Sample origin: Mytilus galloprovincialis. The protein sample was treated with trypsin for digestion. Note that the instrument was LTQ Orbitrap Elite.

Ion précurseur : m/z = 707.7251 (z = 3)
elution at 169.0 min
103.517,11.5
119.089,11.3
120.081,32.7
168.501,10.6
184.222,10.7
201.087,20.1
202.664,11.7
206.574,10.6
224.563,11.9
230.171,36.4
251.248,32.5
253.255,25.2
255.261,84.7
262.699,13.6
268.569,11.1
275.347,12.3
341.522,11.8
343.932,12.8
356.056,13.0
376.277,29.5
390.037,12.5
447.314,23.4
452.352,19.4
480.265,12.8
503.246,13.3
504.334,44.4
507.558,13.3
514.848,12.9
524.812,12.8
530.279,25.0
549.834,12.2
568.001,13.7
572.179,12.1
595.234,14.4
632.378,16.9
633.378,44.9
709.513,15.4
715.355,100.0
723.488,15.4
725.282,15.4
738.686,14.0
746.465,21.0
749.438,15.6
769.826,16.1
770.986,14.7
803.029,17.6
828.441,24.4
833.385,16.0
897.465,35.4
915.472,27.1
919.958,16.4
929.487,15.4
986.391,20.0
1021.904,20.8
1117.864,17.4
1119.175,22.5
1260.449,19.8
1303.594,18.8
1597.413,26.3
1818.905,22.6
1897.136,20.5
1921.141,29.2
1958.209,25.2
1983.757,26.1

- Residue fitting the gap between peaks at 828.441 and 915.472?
  Observed difference: 87.031. Matching residue: serine (S). Residue mass: 87.032.

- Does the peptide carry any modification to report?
  Yep: a TMT 6/10/11-plex tag on the N-terminus and a TMT 6/10/11-plex tag on K16.

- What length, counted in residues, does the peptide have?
  A total of 16 residues.

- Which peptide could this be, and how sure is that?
  [TMT6plex]-NADGQLSLAEFIEGAK[TMT6plex]
Estimated probability: 0.99
Other contenders: nothing close

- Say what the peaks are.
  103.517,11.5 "?"
119.089,11.3 "?"
120.081,32.7 "imm. F"
168.501,10.6 "?"
184.222,10.7 "?"
201.087,20.1 "?"
202.664,11.7 "?"
206.574,10.6 "?"
224.563,11.9 "?"
230.171,36.4 "intact tag"
251.248,32.5 "?"
253.255,25.2 "?"
255.261,84.7 "?"
262.699,13.6 "?"
268.569,11.1 "?"
275.347,12.3 "?"
341.522,11.8 "?"
343.932,12.8 "?"
356.056,13.0 "?"
376.277,29.5 "y1"
390.037,12.5 "?"
447.314,23.4 "y2"
452.352,19.4 "?"
480.265,12.8 "?"
503.246,13.3 "?"
504.334,44.4 "y3"
507.558,13.3 "?"
514.848,12.9 "?"
524.812,12.8 "?"
530.279,25.0 "b3"
549.834,12.2 "?"
568.001,13.7 "?"
572.179,12.1 "?"
595.234,14.4 "?"
632.378,16.9 "?"
633.378,44.9 "y4"
709.513,15.4 "?"
715.355,100.0 "b5"
723.488,15.4 "?"
725.282,15.4 "?"
738.686,14.0 "?"
746.465,21.0 "y5"
749.438,15.6 "?"
769.826,16.1 "?"
770.986,14.7 "?"
803.029,17.6 "?"
828.441,24.4 "b6"
833.385,16.0 "?"
897.465,35.4 "b7-H2O"
915.472,27.1 "b7"
919.958,16.4 "?"
929.487,15.4 "?"
986.391,20.0 "?"
1021.904,20.8 "?"
1117.864,17.4 "?"
1119.175,22.5 "?"
1260.449,19.8 "?"
1303.594,18.8 "?"
1597.413,26.3 "?"
1818.905,22.6 "?"
1897.136,20.5 "?"
1921.141,29.2 "?"
1958.209,25.2 "?"
1983.757,26.1 "?"